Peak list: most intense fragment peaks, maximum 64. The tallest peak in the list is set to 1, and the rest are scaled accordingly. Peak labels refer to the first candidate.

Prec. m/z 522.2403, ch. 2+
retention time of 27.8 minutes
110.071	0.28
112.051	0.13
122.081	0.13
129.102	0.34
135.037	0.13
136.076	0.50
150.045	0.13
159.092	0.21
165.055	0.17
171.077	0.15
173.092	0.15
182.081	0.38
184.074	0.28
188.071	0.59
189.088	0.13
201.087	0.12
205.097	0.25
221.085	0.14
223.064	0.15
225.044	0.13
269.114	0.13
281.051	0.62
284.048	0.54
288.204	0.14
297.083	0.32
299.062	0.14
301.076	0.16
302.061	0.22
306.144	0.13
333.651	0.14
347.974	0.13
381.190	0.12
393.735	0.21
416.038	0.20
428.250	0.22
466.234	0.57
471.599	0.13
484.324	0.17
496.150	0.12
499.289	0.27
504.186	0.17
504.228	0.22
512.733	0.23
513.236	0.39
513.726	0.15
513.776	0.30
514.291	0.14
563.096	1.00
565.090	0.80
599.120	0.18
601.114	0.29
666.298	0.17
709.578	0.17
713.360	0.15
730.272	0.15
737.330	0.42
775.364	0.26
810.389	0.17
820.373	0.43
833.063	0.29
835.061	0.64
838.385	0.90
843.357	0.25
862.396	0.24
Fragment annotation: 182.081 is y1 | 269.114 is y2 | 428.250 is b4 | 499.289 is b5 | 775.364 is b7 | 862.396 is b8 | 513.236 is prec-H2O²⁺ | 513.726 is prec-NH3²⁺ | 136.076 is Imm-Y
Peptide call: KEAVAM[+15.9949]ESY
Reliability: 90%
Molecular formula: C44H70N10O17S | Monoisotopic mass: 1042.4641 Da | Source protein: T-complex protein 1 subunit beta (CCT2, P78371) | Measured neutral mass: 1042.466 Da | Residues the ladder does not order: K1-V4, M6-E7

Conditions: Sample organism: Homo sapiens. Sample conditions: material: primary tumor tissue (sigmoid colon); clinical group: colon adenocarcinoma; extract: HLA class I peptides (W6/32 immunoprecipitation). The experiment did not involve protease digestion of the sample. The instrument used was Orbitrap Ascend.